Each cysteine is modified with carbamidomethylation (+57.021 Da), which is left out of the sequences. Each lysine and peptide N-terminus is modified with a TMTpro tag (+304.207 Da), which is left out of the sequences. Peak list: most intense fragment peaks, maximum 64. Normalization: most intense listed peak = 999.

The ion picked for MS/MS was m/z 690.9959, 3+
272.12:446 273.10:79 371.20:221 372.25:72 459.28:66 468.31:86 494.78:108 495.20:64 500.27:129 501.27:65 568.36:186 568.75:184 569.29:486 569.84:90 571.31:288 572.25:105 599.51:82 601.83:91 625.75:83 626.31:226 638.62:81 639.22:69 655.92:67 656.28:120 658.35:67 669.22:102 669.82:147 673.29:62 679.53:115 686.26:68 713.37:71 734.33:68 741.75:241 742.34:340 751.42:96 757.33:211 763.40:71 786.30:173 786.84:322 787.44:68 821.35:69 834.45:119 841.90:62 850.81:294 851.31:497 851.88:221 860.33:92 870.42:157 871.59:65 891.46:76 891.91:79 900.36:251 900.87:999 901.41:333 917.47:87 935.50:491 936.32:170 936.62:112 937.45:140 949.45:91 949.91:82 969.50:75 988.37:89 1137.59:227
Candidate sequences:
* ASYSM[+15.9949]QFDSYAEVPR 99%
PTMs: oxidation on M5
Chemical formula: C85[13C]7H136N20[15N]2O30S
Mass error: -1.5 ppm
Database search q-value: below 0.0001
Protein match: Elongation factor G (fusA, A0ABY3WDV1)
Protein positions: 681-695
Protein's organism: Streptomyces formicae
Observed mass: 2069.966 Da
Identified fragments:
272.12 446 y2
273.10 79 unassigned
371.20 221 y3
372.25 72 y3 iso1
459.28 66 unassigned
468.31 86 unassigned
494.78 108 unassigned
495.20 64 unassigned
500.27 129 y4
501.27 65 unassigned
568.36 186 b7²⁺
568.75 184 unassigned
569.29 486 unassigned
569.84 90 unassigned
571.31 288 y5
572.25 105 y5 iso1
599.51 82 unassigned
601.83 91 unassigned
625.75 83 b8²⁺
626.31 226 b3
638.62 81 unassigned
639.22 69 unassigned
655.92 67 unassigned
656.28 120 unassigned
658.35 67 unassigned
669.22 102 b9²⁺
669.82 147 unassigned
673.29 62 unassigned
679.53 115 unassigned
686.26 68 unassigned
713.37 71 b4
734.33 68 y6
741.75 241 b10-H2O²⁺
742.34 340 unassigned
751.42 96 unassigned
757.33 211 unassigned
763.40 71 unassigned
786.30 173 unassigned
786.84 322 b11²⁺
787.44 68 unassigned
821.35 69 y7
834.45 119 unassigned
841.90 62 b12-H2O²⁺
850.81 294 unassigned
851.31 497 b12²⁺
851.88 221 unassigned
860.33 92 b5
870.42 157 unassigned
871.59 65 unassigned
891.46 76 b13-H2O²⁺
891.91 79 unassigned
900.36 251 unassigned
900.87 999 b13²⁺
901.41 333 unassigned
917.47 87 unassigned
935.50 491 unassigned
936.32 170 unassigned
936.62 112 unassigned
937.45 140 unassigned
949.45 91 unassigned
949.91 82 unassigned
969.50 75 unassigned
988.37 89 b6
1137.59 227 unassigned

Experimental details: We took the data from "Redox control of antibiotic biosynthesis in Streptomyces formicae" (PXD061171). The sample was taken from Streptomyces formicae. The sample: material: whole-cell biomass; medium: SFM agar; time: 5 days growth. The enzyme used for digestion was trypsin. Instrument used: Orbitrap Eclipse. Fragmentation used: CID. Low-resolution MS/MS; allow 0.5 m/z on fragment masses.